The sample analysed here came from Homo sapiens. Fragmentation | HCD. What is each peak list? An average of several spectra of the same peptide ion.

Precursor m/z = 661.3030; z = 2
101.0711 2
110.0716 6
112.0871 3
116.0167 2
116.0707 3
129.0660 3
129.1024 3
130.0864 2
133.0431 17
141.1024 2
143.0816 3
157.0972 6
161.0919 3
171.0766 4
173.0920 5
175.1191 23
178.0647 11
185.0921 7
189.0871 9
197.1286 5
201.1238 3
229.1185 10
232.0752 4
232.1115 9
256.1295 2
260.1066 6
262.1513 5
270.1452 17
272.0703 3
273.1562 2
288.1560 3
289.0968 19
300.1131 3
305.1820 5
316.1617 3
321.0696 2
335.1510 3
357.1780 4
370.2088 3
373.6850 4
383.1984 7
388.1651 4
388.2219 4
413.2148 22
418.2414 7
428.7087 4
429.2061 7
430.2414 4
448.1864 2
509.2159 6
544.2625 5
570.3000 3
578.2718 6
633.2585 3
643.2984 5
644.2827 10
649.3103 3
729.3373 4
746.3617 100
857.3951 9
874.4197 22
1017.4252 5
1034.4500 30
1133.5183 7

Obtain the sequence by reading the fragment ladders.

The precursor sits at m/z 661.3030 with charge 2+, so the neutral mass is 1320.591 Da.

Here is the y series, read from the C-terminus and starting from water plus a proton (19.018):
y1 175.1191: +156.1013 = R
y2 262.1513: +87.0322 = S
y? 418.2414: +156.0901 = a gap that may be R, or G + V (this step gives no order)
y? 578.2718: +160.0304 = a gap that may be C + G (this step gives no order)
y? 649.3103: +71.0385 = A
y? 746.3617: +97.0514 = P
y? 874.4197: +128.0580 = Q
y? 1034.4500: +160.0303 = a gap that may be C + G (this step gives no order)
y? 1133.5183: +99.0683 = V
What remains between the final y ion and the whole peptide (MH+)? 188.08 = a gap that may be G + M, or S + T (this step gives no order)

b series, read from the N-terminus, starting from a proton (1.007):
b2 189.0871: +188.0798 = a gap that may be G + M, or S + T (this step gives no order)
b3 288.1560: +99.0689 = V
b? 448.1864: +160.0304 = a gap that may be C + G (this step gives no order)

Sequence with mass gaps: [gap 188.0798]V[gap 160.0304]QPA[gap 160.0304][gap 156.0901]SR.

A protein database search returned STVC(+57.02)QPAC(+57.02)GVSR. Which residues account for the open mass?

The gap of 188.0798 is ST, calculated 188.080.
The gap of 160.0304 is C(+57.02), calculated 160.031.
The gap of 160.0304 is C(+57.02), calculated 160.031.
The gap of 156.0901 is GV, calculated 156.090.
Total: 1320.591 Da calculated, 1320.591 Da from the precursor.

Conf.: 0.99
What each peak is:
101.0711 immonium Q
112.0871 immonium R-NH3
129.1024 int(GV-CO)
133.0431 immonium C(cam)
157.0972 int(GV)
161.0919 a2
171.0766 b2-H2O
175.1191 y1
189.0871 b2
201.1238 int(TV)
232.0752 int(AC(+57.02))
232.1115 int(VC(+57.02)-CO)
260.1066 int(VC(+57.02))
262.1513 y2
270.1452 b3-H2O
288.1560 b3
289.0968 int(C(+57.02)Q)
373.6850 y7^2+
388.1651 int(VC(+57.02)Q)
418.2414 y4
428.7087 y8-H2O^2+
448.1864 b4
509.2159 y9-NH3^2+
578.2718 y5
649.3103 y6
729.3373 y7-NH3
746.3617 y7
857.3951 y8-NH3
874.4197 y8
1017.4252 y9-NH3
1034.4500 y9
1133.5183 y10